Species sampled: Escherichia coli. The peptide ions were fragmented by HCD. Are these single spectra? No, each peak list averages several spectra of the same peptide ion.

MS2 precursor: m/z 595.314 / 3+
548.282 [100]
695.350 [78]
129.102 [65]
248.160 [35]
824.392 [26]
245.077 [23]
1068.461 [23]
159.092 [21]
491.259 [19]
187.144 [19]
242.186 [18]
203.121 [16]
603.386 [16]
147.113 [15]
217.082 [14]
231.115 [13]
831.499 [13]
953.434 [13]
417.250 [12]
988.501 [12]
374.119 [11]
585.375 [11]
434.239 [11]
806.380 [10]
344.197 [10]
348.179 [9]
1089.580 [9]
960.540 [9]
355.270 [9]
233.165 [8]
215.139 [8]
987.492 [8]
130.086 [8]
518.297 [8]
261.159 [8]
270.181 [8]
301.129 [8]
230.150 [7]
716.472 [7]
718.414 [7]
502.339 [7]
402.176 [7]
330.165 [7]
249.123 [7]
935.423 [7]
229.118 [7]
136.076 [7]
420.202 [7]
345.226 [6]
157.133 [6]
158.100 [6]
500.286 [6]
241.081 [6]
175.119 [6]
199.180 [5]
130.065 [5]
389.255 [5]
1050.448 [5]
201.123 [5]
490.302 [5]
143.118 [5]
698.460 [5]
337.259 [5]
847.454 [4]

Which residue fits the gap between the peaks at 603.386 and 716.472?
The gap is 113.086, which matches leucine or isoleucine (L/I), residue mass 113.084.

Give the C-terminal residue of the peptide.
K, that is, lysine.

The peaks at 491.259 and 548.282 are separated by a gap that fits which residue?
It works out to 57.023, which fits glycine (G) (residue mass 57.021).

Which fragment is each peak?
147.113 -> y1, 248.160 -> y2, 434.239 -> y3, 491.259 -> y4, 548.282 -> y5, 695.350 -> y6, 348.179 -> y6²⁺, 824.392 -> y7, 953.434 -> y8, 1068.461 -> y9, 242.186 -> b2, 355.270 -> b3, 502.339 -> b4, 603.386 -> b5, 716.472 -> b6, 831.499 -> b7, 960.540 -> b8, 1089.580 -> b9, 129.102 -> y1-H2O, 130.086 -> y1-NH3, 230.150 -> y2-H2O, 806.380 -> y7-H2O, 935.423 -> y8-H2O, 1050.448 -> y9-H2O, 337.259 -> b3-H2O, 585.375 -> b5-H2O, 698.460 -> b6-H2O, 187.144 -> int. TI-CO, 201.123 -> int. ID-CO, 215.139 -> int. TI, 217.082 -> int. DE-CO, 229.118 -> int. ID, 231.115 -> int. FT-H2O, 233.165 -> int. LF-CO, 245.077 -> int. DE, 249.123 -> int. FT, 261.159 -> int. LF, 301.129 -> int. GGW, 330.165 -> int. TID, 374.119 -> int. DEE, 389.255 -> int. KLF, 402.176 -> int. GGWT, 490.302 -> int. KLFT, 159.092 -> immonium W

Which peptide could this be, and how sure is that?
LKLFTIDEEFGGWTK - 99%